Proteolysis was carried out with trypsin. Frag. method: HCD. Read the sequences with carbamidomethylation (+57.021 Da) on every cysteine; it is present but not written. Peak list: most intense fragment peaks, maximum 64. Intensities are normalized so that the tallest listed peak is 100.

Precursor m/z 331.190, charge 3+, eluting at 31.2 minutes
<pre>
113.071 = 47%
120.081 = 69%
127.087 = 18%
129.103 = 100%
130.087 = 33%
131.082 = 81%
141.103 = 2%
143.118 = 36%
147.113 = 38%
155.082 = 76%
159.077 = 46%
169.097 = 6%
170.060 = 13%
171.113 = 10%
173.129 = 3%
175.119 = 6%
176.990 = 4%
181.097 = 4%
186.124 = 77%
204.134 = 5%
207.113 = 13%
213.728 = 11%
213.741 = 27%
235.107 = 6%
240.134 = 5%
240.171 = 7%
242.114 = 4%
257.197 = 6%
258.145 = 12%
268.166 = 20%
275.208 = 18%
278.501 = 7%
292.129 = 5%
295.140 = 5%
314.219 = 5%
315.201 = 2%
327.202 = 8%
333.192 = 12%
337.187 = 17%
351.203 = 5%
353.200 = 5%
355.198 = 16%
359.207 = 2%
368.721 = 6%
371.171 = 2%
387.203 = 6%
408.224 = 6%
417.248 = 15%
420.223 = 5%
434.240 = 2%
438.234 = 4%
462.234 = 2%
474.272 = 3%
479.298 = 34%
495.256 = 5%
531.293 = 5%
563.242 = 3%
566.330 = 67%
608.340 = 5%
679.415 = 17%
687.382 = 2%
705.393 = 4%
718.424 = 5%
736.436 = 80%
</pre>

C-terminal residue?
It is lysine (K).

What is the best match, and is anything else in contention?
GTPGLSFGKK
Conf.: firm
Other candidates: none close

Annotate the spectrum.
147.11 y1
275.21 y2
479.30 y4
566.33 y5
679.42 y6
736.44 y7
368.72 y7^2+
417.25 y8^2+
278.50 y8^3+
159.08 b2
129.10 y1-18
130.09 y1-17
257.20 y2-18
314.22 y3-18
315.20 y3-17
718.42 y7-18
295.14 b4-18
408.22 b5-18
495.26 b6-18
131.08 a2
127.09 internal PG-28
143.12 internal GL-28
155.08 internal PG
171.11 internal GL
186.12 internal GK
207.11 internal SF-28
235.11 internal SF
240.13 internal GLS-18
258.15 internal GLS
268.17 internal PGL
292.13 internal SFG
333.19 internal FGK
355.20 internal PGLS
420.22 internal SFGK
120.08 F immonium